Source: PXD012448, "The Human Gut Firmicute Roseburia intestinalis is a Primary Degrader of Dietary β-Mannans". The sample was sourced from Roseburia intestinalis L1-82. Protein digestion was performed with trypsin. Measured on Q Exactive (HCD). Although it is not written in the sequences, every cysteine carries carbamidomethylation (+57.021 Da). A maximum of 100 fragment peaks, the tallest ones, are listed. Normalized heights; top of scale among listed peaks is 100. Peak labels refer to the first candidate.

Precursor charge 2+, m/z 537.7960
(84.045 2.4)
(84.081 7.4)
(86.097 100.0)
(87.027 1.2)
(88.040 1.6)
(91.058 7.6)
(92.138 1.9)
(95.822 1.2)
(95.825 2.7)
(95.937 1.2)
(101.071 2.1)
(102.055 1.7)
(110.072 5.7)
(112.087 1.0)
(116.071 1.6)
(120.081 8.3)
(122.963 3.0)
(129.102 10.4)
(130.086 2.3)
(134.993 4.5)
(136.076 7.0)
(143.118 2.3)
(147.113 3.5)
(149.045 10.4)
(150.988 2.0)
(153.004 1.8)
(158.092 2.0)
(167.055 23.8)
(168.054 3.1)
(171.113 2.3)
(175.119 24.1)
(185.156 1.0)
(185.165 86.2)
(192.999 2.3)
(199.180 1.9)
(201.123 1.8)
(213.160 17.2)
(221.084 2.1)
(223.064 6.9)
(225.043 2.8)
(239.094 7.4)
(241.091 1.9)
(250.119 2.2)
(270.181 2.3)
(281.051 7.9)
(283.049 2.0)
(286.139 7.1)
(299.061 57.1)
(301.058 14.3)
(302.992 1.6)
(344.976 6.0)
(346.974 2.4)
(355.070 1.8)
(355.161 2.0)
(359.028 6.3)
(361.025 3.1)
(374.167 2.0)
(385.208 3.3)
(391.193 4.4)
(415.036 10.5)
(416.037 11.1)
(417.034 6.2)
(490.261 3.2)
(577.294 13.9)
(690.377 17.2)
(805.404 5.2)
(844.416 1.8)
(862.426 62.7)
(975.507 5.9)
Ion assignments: y1 +R at 175.119, y3 +TD at 391.193, y4 +V at 490.261, y5 +S at 577.294, y6 +L at 690.377, y7 +D at 805.404, y8 +G at 862.426, y9 +I at 975.507, b2 +VI at 213.160, b3 +G at 270.181, b4 +D at 385.208, y1-NH3 at 158.092, y3-NH3 at 374.167, y8-H2O at 844.416, a2 at 185.165, int. IG-CO at 143.118, int. IG at 171.113, int. LS at 201.123, int. IGD at 286.139, Imm-L/I at 86.097, Imm-D at 88.040, Imm-R-NH3 at 112.087
Rank 1: VIGDLSVTDR, probability 99%
Elemental formula: C45H79N13O17; Theoretical neutral mass: 1073.5717 Da; Error: +5.4 ppm; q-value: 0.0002; Source protein: DegT/DnrJ/EryC1/StrS aminotransferase family protein (colD, C7G9D8); Protein positions: 405-414; Residues whose order the peaks leave open: T8-D9